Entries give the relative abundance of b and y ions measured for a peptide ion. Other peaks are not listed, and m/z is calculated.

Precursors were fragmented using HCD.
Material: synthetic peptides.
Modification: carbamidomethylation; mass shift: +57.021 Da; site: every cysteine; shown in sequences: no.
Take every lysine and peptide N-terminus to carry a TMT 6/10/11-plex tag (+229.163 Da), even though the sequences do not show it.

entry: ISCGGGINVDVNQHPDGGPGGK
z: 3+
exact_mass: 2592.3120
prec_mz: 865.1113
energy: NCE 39
MZ: [913.494,701.414,761.381,1202.604,587.371,988.508,874.465,816.441,343.254,644.393,704.360,433.297,457.251,1087.577,376.276,430.286,1415.715,590.317,647.338,1301.672,490.319,525.780,294.189,1050.553,1543.774,696.365,646.831,840.920,1292.654]
I: [100,71,44,41,35,32,31,20,19,16,12,11,11,11,10,9,9,8,7,7,6,5,4,4,4,3,2,2,2]
annotation: ["y8","y6","b6","b10","y4","b8","b7","y7","b1","y5","b5","y2","y8++","b9","y1","b2","b12","b3","b4","b11","y3","y9++","y4++","y9","b13","y12++","y11++","b14++","y11"]

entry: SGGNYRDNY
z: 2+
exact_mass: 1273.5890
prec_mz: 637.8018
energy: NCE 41
MZ: [545.288,708.351,431.245,490.243,958.401,317.202,432.730,374.224,901.380,547.265,567.252,730.315,182.081]
I: [100,43,29,29,22,16,14,8,8,7,7,7,4]
annotation: ["b4","b5","b3","b7++","y8","b1","b6++","b2","y7","b8++","y4","y5","y1"]

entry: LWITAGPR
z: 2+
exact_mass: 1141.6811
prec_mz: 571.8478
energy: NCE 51
MZ: [343.254,529.334,272.172,175.119,642.418,329.193,400.230,743.465,501.278,800.441,614.362,814.502]
I: [100,71,66,26,23,14,13,9,7,6,5,1]
annotation: ["b1","b2","y2","y1","b3","y3","y4","b4","y5","y7","y6","b5"]

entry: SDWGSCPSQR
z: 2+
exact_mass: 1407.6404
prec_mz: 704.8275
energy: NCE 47
MZ: [432.229,175.119,675.330,317.202,487.262,762.362,977.426,618.308,303.178,791.346,922.393,390.210]
I: [100,66,27,23,23,20,19,13,9,7,5,3]
annotation: ["b2","y1","b4","b1","y4","b5","y8","b3","y2","y7","b6","y3"]

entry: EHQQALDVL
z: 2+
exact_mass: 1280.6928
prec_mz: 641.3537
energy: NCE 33
MZ: [526.272,412.217,376.698,468.759,624.330,496.272,575.806,752.389,823.426,1051.537,231.170,359.213,936.510]
I: [100,53,35,9,9,8,4,4,4,4,3,2,2]
annotation: ["b7++","b5++","b4++","b6++","b3","b2","b8++","b4","b5","b7","y2","b1","b6"]

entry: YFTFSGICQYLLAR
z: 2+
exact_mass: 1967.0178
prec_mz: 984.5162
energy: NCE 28
MZ: [393.234,540.302,175.119,641.350,788.418,875.450,1180.614,1045.556,1093.582,923.477,1327.683,1428.730,1575.799,359.240,635.388,932.472,472.324,763.446,1036.561,1205.586,1496.708,1609.792,1793.913]
I: [100,60,45,40,38,29,29,26,24,19,19,17,17,14,12,12,10,7,5,5,5,5,5]
annotation: ["b1","b2","y1","b3","b4","b5","y10","b7","y9","y7","y11","y12","y13","y3","y5","b6","y4","y6","y8","b8","b10","b11","b13"]

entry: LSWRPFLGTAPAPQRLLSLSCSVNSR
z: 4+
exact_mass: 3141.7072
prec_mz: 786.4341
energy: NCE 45
MZ: [679.893,175.119,763.938,1009.473,343.254,430.286,644.374,809.357,1122.557,1235.641,728.419,159.092,616.366,892.975,1007.529,922.441,262.151,386.737,562.294,1186.131,722.325,475.262,928.494,1358.778,1064.071,593.850,808.930,844.449,876.493,1137.605,376.194,741.098,565.340,508.798,1287.741,1526.868,435.263,1129.672,812.464,636.698,807.804,563.302]
I: [100,98,83,70,64,64,54,50,49,42,41,37,34,34,34,29,22,22,22,22,19,16,16,16,15,14,14,14,13,12,11,11,9,8,8,8,7,7,6,5,5,4]
annotation: ["b10++","y1","b12++","y9","b1","b2","b9++","y7","y10","y11","b11++","Imm-W","b3","y16++","y19++","y8","y2","b4++","y5","y22++","y6","y4","y17++","b10","y20++","b8++","y14++","y15++","b14++","y21++","y3","b18+++","b7++","b6++","b9","b12","b5++","b7","b13++","b15+++","b20+++","y15+++"]